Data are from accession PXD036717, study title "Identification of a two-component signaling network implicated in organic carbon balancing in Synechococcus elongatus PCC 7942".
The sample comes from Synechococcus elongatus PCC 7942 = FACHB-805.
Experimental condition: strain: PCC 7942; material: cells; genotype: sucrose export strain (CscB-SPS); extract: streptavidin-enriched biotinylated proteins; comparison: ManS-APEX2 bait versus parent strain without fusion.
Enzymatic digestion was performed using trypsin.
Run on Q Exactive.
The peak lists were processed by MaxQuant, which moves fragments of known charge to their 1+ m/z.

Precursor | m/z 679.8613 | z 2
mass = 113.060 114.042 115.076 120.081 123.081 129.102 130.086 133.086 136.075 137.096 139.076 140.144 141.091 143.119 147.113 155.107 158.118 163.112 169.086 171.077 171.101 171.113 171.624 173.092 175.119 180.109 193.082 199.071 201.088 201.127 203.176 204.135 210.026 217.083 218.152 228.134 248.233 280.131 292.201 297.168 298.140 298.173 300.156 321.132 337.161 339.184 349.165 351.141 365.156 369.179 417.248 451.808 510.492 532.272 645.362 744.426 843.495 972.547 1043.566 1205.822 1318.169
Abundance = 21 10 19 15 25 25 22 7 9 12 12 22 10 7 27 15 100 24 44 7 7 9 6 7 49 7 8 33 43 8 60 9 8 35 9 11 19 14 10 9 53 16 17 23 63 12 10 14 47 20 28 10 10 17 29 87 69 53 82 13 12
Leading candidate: ESVAEVVIDLER [0.99]
Modified residues: none | Elemental formula: C58H99N15O22 | Theoretical neutral mass: 1357.7089 Da | Mass error: -0.6 ppm | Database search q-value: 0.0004 | Precursor neutral mass: 1357.708 Da
Identified fragments: 175.12 (y1), 199.07 (b2-H2O), 217.08 (b2), 298.14 (b3-H2O), 300.16 (VAE internal), 369.18 (b4-H2O), 417.25 (y3), 532.27 (y4), 645.36 (y5), 744.43 (y6), 843.50 (y7), 972.55 (y8), 1043.57 (y9)